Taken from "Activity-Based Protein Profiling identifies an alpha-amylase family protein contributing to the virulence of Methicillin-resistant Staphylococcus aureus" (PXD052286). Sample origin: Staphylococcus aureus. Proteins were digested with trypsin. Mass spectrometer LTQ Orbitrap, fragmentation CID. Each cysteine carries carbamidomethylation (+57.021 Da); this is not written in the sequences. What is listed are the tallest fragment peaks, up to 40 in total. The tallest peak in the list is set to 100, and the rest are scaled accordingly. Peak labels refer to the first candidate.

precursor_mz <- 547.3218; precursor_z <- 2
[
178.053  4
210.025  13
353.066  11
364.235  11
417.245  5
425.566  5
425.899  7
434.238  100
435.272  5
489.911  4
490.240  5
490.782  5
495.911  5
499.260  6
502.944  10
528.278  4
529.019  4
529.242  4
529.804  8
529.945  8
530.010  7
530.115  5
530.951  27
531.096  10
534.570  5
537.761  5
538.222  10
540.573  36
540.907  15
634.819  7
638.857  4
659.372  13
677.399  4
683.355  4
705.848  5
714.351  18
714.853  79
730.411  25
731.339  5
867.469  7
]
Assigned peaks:
y3 +LER	417.245
y5 +IE	659.372
y6 +A	730.411
y7 +H	867.469
y7++	434.238
y8++ +L	490.782
b3 +LLH	364.235
b4 +A	435.272
b6 +IE	677.399
y4-H2O	528.278
Proposed peptide: LLHAIELER (99%)
Mods: none | Calculated mass: 1092.6291 Da | Explained intensity: 35% | Bonds covered: 5 of 8 | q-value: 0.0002